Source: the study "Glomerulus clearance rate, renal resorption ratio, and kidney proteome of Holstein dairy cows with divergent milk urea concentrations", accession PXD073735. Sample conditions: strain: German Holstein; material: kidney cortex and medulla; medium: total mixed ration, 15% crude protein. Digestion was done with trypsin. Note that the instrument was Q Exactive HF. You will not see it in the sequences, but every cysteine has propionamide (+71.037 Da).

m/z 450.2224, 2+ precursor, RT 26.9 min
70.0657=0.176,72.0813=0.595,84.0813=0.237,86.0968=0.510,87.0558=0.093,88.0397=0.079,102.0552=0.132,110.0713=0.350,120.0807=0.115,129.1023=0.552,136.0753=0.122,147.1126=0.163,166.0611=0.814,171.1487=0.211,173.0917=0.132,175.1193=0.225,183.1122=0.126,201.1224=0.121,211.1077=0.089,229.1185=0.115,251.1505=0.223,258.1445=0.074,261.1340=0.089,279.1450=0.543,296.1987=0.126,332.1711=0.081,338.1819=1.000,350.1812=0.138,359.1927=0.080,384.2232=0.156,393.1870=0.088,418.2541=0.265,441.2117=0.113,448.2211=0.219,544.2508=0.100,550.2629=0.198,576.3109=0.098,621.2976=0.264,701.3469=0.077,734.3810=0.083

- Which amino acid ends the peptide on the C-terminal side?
  Arginine (R)

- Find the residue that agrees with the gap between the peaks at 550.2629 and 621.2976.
  Delta = 71.0347; match: alanine (A) (residue mass 71.0371).

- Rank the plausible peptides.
  [+27.9949]-HLAPDYR, probability 85%

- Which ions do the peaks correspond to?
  {"imm. P": 70.0657, "imm. L/I": 86.0968, "imm. D": 88.0397, "imm. H": 110.0713, "imm. Y": 136.0753, "b1": 166.0611, "y1": 175.1193, "a2": 251.1505, "b2-H2O": 261.1340, "b2": 279.1450, "b3-H2O": 332.1711, "y2": 338.1819, "b3": 350.1812, "precursor-H2O^2+": 441.2117, "b5-H2O": 544.2508, "y4": 550.2629, "y5": 621.2976, "y6": 734.3810}

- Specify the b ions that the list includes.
  b1, b2 and b3.